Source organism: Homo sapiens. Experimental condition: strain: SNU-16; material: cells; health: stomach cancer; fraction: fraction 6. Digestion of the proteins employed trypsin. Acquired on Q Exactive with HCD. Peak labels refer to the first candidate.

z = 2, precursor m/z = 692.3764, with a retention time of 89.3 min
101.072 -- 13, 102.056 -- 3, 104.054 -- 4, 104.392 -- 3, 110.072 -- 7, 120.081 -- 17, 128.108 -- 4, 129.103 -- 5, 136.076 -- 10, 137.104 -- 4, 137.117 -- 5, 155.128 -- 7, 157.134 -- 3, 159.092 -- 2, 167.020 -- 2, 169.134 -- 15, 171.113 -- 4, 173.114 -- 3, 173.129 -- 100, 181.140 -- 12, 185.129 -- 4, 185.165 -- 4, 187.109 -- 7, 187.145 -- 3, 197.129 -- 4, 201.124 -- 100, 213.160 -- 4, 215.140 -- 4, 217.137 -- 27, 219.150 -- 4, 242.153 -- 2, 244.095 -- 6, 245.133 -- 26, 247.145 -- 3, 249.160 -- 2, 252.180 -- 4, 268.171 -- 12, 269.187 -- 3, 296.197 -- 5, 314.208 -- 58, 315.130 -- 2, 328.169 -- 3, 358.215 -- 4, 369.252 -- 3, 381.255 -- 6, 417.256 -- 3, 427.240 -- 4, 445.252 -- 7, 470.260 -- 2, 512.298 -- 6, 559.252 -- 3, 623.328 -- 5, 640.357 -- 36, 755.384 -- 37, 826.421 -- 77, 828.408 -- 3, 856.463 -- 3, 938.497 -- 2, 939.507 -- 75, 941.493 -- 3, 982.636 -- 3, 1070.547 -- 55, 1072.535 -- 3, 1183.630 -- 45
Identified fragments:
y1 +R(+6): 181.140
y2 +S: 268.171
y3 +I: 381.255
y4 +M: 512.298
y5 +Q: 640.357
y6 +D: 755.384
y7 +A: 826.421
y8 +L: 939.507
y8++: 470.260
y9 +M: 1070.547
y10 +L: 1183.630
b2 +TV: 201.124
b3 +L: 314.208
b4 +M: 445.252
y5-NH3: 623.328
b3-H2O: 296.197
b4-H2O: 427.240
a2: 173.129
a4: 417.256
int LA-CO: 157.134
int LA: 185.129
int VL-CO: 185.165
int VL: 213.160
int LM-CO: 217.137
int DQ: 244.095
int LM: 245.133
int ADQ: 315.130
int LML: 358.215
Q immonium: 101.072
M immonium: 104.054
Possible identities:
1) TVLMLADQMISR(+6) - 99%
Modifications: a heavy SILAC label on R12 | Share of listed intensity explained: 83% | Neutral mass: 1382.738 Da | Order not fixed by the main ion series: T1-V2